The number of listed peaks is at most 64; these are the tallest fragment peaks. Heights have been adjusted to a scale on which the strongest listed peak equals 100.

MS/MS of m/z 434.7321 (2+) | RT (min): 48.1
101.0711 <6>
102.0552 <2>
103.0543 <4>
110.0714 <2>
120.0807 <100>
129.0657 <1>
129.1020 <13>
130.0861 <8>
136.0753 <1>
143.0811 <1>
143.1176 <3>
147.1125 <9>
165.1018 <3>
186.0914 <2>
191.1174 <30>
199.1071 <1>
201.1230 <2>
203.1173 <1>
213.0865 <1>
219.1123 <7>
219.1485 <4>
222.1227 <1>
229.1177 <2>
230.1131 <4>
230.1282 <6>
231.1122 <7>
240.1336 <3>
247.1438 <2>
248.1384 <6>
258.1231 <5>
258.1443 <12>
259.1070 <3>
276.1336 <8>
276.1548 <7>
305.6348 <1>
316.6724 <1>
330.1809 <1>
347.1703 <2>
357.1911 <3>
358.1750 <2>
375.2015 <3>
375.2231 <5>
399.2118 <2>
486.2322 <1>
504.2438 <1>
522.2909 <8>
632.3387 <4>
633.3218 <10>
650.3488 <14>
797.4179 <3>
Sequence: AFQFVEK (confidence 99%)
Modifications: none; Monoisotopic mass: 867.4491 Da; Precursor mass error: +0.7 ppm; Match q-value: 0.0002
Identified fragments:
mz,ion
101.0711,Imm-Q
102.0552,Imm-E
120.0807,Imm-F
129.1020,y1-H2O
130.0861,y1-NH3
147.1125,y1
191.1174,a2
201.1230,internal-VE-CO
219.1123,b2
219.1485,internal-FV-CO
229.1177,internal-VE
247.1438,internal-FV
248.1384,internal-FQ-CO
258.1443,y2-H2O
276.1336,internal-FQ
276.1548,y2
316.6724,y5-H2O++
347.1703,b3
375.2015,internal-QFV
375.2231,y3
399.2118,y6++
504.2438,internal-QFVE
522.2909,y4
632.3387,y5-H2O
633.3218,y5-NH3
650.3488,y5
797.4179,y6

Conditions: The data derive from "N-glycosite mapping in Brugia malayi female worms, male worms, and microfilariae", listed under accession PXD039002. Taxon: Brugia malayi. Sample conditions: material: microfilariae; time: microfilariae; treatment: PNGase F deglycosylation in 18O water; extract: total tryptic peptides (no enrichment). enzyme=trypsin. These are HCD spectra acquired on Q Exactive.